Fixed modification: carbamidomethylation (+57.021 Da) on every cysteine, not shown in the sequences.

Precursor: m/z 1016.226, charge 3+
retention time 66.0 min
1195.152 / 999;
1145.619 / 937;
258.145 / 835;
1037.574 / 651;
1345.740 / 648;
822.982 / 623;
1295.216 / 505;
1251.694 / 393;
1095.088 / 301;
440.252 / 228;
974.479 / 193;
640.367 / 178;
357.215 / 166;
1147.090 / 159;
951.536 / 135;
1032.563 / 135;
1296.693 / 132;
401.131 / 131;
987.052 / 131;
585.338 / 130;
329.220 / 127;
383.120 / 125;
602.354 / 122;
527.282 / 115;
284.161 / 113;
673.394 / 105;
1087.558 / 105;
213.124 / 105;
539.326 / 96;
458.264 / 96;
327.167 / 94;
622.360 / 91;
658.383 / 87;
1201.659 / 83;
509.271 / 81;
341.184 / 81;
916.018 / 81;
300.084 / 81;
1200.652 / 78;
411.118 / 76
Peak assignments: y5 (585.338) | y15++ (822.982) | y17++ (916.018) | y18++ (951.536) | y19++ (987.052) | y20++ (1037.574) | y21++ (1095.088) | y23++ (1195.152) | y24++ (1251.694) | y25++ (1295.216) | y26++ (1345.740) | b3 (258.145) | b4 (357.215) | b5 (458.264) | b7 (658.383) | b12 (1145.619) | y9-NH3 (1032.563) | b5-H2O (440.252) | b6-H2O (527.282) | b7-H2O (640.367) | a4 (329.220)
Best candidate: SGLVTSLVTDTAAADLLLNAAPNPRPALER
Confidence: 90%
Modified residues: none | Calculated mass: 3045.6459 Da | Intensity explained: 79% | Neutral mass: 3045.656 Da | Order taken from the database: S1-L3, V8-T9, A14-D15, L16-R25, P26-R30

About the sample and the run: The sample originates from Streptomyces peucetius subsp. caesius. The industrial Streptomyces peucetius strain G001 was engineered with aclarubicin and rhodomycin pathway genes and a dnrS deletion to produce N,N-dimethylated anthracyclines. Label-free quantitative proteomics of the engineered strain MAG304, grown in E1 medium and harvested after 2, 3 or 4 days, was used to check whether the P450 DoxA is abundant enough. Proteolytic enzyme: trypsin. Tandem mass spectra were obtained on Q Exactive HF by means of HCD fragmentation.